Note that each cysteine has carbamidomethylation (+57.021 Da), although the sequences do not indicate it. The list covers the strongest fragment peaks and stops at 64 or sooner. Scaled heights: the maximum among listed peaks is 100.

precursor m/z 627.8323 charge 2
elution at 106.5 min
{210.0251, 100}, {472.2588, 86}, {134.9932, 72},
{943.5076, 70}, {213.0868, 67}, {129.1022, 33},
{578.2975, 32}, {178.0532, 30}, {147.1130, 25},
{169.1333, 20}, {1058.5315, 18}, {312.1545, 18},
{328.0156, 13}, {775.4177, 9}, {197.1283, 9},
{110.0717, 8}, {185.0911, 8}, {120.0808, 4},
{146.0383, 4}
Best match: VPDPAAETDLVK - strong
Molecular formula: C55H91N13O20 | Calculated monoisotopic mass: 1253.6503 Da | Cleavages seen: 5 of 11 | Protein match: 3-isopropylmalate dehydratase large subunit (leuC, Q88LE8) | Organism: Pseudomonas putida | Neutral mass: 1253.650 Da
Explained peaks:
| m/z | ion |
|---|---|
| 147.1130 | y1 |
| 775.4177 | y7 |
| 943.5076 | y9 |
| 472.2588 | y9²⁺ |
| 1058.5315 | y10 |
| 578.2975 | y11²⁺ |
| 197.1283 | b2 |
| 312.1545 | b3 |
| 129.1022 | y1-H2O |
| 169.1333 | a2 |
| 185.0911 | internal PD-CO |
| 213.0868 | internal PD |

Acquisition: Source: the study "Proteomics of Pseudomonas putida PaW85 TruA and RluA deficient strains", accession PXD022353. The specimen is from Pseudomonas putida KT2440. Sample details: strain: PaW85 (KT2440 isogenic); material: whole cells; genotype: rluA deletion; medium: M9 glucose + casamino acids; time: mid-log phase. The proteins were cleaved with trypsin. Spectra were acquired on LTQ Orbitrap XL.